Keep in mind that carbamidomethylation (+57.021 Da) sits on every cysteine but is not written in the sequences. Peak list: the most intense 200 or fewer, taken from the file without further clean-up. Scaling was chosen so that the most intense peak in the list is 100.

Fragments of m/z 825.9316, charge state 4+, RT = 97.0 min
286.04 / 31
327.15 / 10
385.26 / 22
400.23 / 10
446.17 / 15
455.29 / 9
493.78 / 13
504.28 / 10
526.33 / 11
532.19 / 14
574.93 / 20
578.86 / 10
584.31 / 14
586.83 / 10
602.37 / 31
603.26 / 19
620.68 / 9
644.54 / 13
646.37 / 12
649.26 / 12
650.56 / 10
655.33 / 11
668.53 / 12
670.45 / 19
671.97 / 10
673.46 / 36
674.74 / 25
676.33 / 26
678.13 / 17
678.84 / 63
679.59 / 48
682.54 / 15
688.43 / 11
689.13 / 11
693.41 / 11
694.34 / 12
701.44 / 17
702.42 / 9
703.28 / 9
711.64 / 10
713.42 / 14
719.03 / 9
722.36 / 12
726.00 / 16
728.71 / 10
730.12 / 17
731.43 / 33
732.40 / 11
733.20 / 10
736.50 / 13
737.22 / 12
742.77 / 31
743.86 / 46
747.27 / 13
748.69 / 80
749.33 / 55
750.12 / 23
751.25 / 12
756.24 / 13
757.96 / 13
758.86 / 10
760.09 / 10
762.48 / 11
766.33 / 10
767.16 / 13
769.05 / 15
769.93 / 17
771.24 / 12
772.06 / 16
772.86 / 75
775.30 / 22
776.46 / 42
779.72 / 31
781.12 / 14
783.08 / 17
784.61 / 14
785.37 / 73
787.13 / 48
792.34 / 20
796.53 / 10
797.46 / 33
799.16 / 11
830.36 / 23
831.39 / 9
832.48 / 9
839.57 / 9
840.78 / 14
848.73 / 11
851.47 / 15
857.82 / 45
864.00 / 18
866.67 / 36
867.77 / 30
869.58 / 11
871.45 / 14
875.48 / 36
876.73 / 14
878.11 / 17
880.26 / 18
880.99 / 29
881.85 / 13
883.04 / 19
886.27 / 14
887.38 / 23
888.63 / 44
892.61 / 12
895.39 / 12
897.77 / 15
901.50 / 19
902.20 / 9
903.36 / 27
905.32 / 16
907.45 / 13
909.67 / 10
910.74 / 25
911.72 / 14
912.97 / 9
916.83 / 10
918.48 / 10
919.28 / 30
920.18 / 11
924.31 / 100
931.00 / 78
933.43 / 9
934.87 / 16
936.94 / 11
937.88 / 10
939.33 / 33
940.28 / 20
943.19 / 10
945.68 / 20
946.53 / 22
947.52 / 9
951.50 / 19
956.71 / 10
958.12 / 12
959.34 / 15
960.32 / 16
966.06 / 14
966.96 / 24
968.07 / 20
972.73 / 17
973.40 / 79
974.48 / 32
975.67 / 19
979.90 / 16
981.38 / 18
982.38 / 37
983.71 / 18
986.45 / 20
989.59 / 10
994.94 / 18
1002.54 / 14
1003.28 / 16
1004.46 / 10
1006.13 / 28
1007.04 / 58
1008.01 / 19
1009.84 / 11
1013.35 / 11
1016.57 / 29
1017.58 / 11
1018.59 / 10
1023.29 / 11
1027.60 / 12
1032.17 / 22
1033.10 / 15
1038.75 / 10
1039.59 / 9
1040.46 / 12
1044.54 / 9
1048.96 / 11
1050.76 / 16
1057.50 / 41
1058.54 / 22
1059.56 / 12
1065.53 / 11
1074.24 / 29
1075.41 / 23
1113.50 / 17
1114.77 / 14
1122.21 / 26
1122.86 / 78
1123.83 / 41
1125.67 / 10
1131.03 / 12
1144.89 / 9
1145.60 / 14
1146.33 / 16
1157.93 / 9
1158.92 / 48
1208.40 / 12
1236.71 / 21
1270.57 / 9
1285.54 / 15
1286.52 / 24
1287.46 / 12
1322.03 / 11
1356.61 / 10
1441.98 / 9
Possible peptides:
1. DAVVFKAVGVAPDTAKYPN[Deamidated]GARWYKQIATY, probability 0.85
2. another sequence or form, probability 0.15
PTMs: deamidation on N19; Formula: C154H230N38O43; Theoretical neutral mass: 3299.6979 Da; Precursor error: -0.2 ppm; Explained intensity: 20%; Cleavages seen: 15 of 29; From protein: Elongation factor 1-beta (tef5, O74173); Species: Schizosaccharomyces pombe; Order taken from the database: D1-V3, K6-A7, A15-K16, Y17-N19, G20-R22, W23-A28, T29-Y30
Assignments: 286.04 b3 | 385.26 b4 | 532.19 b5 | 678.84 y11 2+ | 731.43 b7 | 732.40 b7 isotope | 743.86 b22 3+ | 785.37 b16 2+ | 830.36 b8 | 831.39 b8 isotope | 857.82 y23 3+ or b17-H2O 2+ | 866.67 y14 2+ or b17 2+ | 887.38 b9 | 966.06 y16 2+ | 973.40 b19 2+ | 986.45 b10 | 1007.04 b28 3+ | 1016.57 y17 2+ | 1057.50 b11 | 1058.54 b11 isotope | 1074.24 y18 2+ | 1122.86 y19 2+ | 1356.61 y11

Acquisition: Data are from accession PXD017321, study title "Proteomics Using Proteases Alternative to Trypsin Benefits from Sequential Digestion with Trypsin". Organism(s): Schizosaccharomyces pombe OY26. The sample: strain: oy26; material: whole cell lysate; extract: in-gel digest with AspN. The enzyme used for digestion was Asp-N. Run on LTQ Orbitrap Elite, fragmented with CID. Fragments were measured at unit resolution, so match them within 0.5 m/z.